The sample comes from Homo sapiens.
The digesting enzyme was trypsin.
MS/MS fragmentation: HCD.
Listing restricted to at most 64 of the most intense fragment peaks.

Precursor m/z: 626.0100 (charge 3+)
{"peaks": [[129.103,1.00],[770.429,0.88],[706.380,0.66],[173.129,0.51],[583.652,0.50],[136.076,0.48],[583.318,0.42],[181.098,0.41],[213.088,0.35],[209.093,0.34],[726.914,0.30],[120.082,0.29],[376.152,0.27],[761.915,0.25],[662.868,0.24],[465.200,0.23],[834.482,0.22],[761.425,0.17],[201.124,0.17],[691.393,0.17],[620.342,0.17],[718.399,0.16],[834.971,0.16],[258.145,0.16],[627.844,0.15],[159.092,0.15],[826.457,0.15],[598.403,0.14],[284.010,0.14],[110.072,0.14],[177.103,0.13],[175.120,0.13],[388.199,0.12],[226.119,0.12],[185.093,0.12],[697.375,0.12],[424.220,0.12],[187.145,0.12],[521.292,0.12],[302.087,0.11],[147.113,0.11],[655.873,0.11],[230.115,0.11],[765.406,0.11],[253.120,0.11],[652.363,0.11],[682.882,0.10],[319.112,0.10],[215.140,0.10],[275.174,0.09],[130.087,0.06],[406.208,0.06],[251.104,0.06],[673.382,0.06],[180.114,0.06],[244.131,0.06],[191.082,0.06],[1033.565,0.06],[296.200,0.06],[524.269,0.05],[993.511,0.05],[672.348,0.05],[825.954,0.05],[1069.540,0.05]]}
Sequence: (pyro)-QPKSAAFLLRERYWK
Confidence: 90%
Lower-ranked matches: nothing close
Modified residues: cyclisation to pyroglutamate on the N-terminus | Elemental formula: C89H134N24O21 | Calculated mass: 1875.0155 Da | Precursor error: -3.9 ppm | Bond coverage: 8 of 14
Matched peaks: F immonium 120.082; y1-18 129.103; y1-17 130.087; Y immonium 136.076; y1 147.113; W immonium 159.092; a2 181.098; b2-18 191.082; b2 209.093; internal SAA 230.115; b4-18 406.208; b4 424.220; parent-17^3+ 620.342; y4 652.363; y9^2+ 655.873; y10-17^2+ 682.882; y10^2+ 691.393; y11-17^2+ 718.399; y11^2+ 726.914; y12-18^2+ 761.425; y12-17^2+ 761.915; y12^2+ 770.429; y13-17^2+ 825.954; b8 826.457; y13^2+ 834.482; y7-17 1033.565